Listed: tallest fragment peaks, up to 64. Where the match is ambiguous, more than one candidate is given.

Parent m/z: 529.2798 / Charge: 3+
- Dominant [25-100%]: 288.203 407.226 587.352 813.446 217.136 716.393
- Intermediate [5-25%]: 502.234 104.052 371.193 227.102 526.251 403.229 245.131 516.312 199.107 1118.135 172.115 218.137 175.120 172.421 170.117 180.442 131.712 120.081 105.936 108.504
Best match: MLEQIGTPEALDLR - 0.99
Mods: none | Formula: C68H116N18O23S | Mass error: -0.4 ppm | Matched intensity: 85% | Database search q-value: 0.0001 | Measured neutral mass: 1584.818 Da
Fragment assignments:
104.052  M immonium
175.120  y1
199.107  int TP
217.136  a2
218.137  a2 13C
227.102  int PE
245.131  b2
288.203  y2
371.193  int LEQ
403.229  y3
407.226  y7++
502.234  b4
516.312  y4
526.251  int PEALD
587.352  y5
716.393  y6
813.446  y7

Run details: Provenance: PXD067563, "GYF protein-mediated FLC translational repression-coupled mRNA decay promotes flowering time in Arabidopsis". Taxon: Arabidopsis thaliana. The sample: material: seedlings; time: 1 week old; genotype: wild type; treatment: GFP-Trap pull-down; extract: GFP-Trap immunoprecipitate, on-bead digest. Cleavage enzyme: trypsin. Precursors were fragmented using HCD; instrument: Orbitrap Eclipse.